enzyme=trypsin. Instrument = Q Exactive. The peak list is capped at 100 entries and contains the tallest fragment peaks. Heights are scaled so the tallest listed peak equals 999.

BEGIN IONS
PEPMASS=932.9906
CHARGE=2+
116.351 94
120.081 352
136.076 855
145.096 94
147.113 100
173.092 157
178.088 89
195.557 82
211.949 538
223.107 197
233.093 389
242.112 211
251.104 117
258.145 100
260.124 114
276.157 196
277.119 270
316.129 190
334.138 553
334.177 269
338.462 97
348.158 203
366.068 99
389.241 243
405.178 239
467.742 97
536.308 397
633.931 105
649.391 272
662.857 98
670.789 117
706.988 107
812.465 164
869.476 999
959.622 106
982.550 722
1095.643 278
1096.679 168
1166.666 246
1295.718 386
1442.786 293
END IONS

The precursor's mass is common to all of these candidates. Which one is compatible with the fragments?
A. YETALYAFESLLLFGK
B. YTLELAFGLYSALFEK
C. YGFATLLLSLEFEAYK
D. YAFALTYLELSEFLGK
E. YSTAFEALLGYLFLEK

E, peptide YSTAFEALLGYLFLEK.

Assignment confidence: 0.99
Ions assigned: 120.081 is Imm-F, 136.076 is Imm-Y, 145.096 is int TA-CO, 147.113 is y1, 173.092 is int TA, 223.107 is a2, 233.093 is b2-H2O, 242.112 is int STA-H2O, 251.104 is b2, 258.145 is y2-H2O, 260.124 is int STA, 276.157 is y2, 277.119 is int FE, 334.138 is b3-H2O, 334.177 is int LGY, 348.158 is int AFE, 389.241 is y3, 405.178 is b4-H2O, 536.308 is y4, 649.391 is y5, 812.465 is y6, 869.476 is y7, 982.550 is y8, 1095.643 is y9, 1166.666 is y10, 1295.718 is y11, 1442.786 is y12